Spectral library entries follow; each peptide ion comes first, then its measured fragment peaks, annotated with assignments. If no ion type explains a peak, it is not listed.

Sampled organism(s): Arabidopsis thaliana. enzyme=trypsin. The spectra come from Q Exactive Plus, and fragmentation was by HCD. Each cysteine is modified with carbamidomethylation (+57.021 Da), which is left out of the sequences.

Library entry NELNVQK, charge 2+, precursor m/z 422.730
101.0712 13 imm. Q
102.0554 31 imm. E
129.1023 100 y1-H2O
130.0862 30 y1-NH3
147.1128 40 y1
216.0982 29 a2
226.0816 14 b2-H2O
244.0926 14 b2
257.1600 17 y2-H2O
258.1447 34 y2-NH3
275.1715 14 y2
327.2020 8 int. LNV
374.2395 15 y3
471.2589 9 y4-NH3
488.2841 18 y4
601.3636 19 y5
Chance of being right: 0.99

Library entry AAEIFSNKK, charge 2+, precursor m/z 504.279
102.0553 37 imm. E
115.0867 94 a2
120.0808 38 imm. F
129.1022 67 y1-H2O
130.0862 12 y1-NH3
143.0814 100 b2
147.1126 18 y1
173.0919 13 int. AE-CO
201.0865 21 int. AE
207.1124 6 int. FS-CO
233.1649 8 int. IF-CO
235.1068 8 int. FS
243.1432 16 int. NK
244.1283 7 a3
261.1592 6 int. IF
272.1237 47 b3
275.2071 17 y2
312.1759 8 y5++
330.1765 9 int. SNK
349.1498 5 int. FSN
368.7209 5 y6++
389.2507 14 y3
424.2374 16 y7-H2O++
459.2599 7 y4-NH3
468.7595 5 y8++
476.2826 40 y4
605.3426 7 y5-H2O
606.3279 7 y5-NH3
623.3505 67 y5
719.4009 5 y6-NH3
736.4337 31 y6
847.4684 7 y7-H2O
865.4759 17 y7
Chance of being right: 0.99

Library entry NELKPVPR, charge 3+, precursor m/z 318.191
102.0553 6 imm. E
112.0873 4 imm. R-NH3
136.5894 5 y2++
158.0922 7 y1-NH3
169.1333 13 int. PV-CO
175.1188 47 y1
197.1282 5 int. PV
216.0975 5 a2
234.1344 5 b4-H2O++
234.6491 4 y4++
254.1590 5 y2-H2O
255.1448 17 y2-NH3
272.1713 100 y2
298.6971 3 y5++
371.2407 5 y3
468.2928 49 y4
596.3842 2 y5
Chance of being right: 0.98

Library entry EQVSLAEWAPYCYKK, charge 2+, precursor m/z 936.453
101.0712 6 imm. Q
102.0552 17 a1
129.1022 34 y1-H2O
130.0861 5 y1-NH3
136.0755 15 imm. Y
147.1127 9 y1
159.0913 9 imm. W
169.0969 8 int. AP
173.1283 8 int. SL-CO
187.1074 13 int. VS
200.1392 5 int. QV-CO
201.0868 12 int. AE
201.1230 11 int. SL
228.1339 6 int. QV
233.1279 10 int. PY-CO
240.0974 100 b2-H2O
241.0813 16 b2-NH3
258.1078 91 b2
261.1230 14 int. PY
272.1603 8 int. SLA
275.2074 12 y2
292.1648 10 int. YK
296.1057 11 int. YC-CO
324.1003 16 int. YC
339.1658 29 b3-H2O
357.1765 15 b3
387.1655 11 int. AEW
401.2039 7 int. SLAE
421.1531 45 int. PYC
426.1974 27 b4-H2O
438.2727 12 y3
452.1953 9 int. CYK
458.2028 8 int. AEWA
492.1905 5 int. APYC
539.2819 8 b5-H2O
584.2154 16 int. PYCY
598.3013 24 y4
610.3187 6 b6-H2O
712.3104 19 int. PYCYK
761.3646 6 y5
858.4163 89 y6
929.4532 35 y7
1115.5333 18 y8
1244.5756 14 y9
1315.6127 21 y10
1428.6974 6 y11
1515.7263 10 y12
Chance of being right: 0.99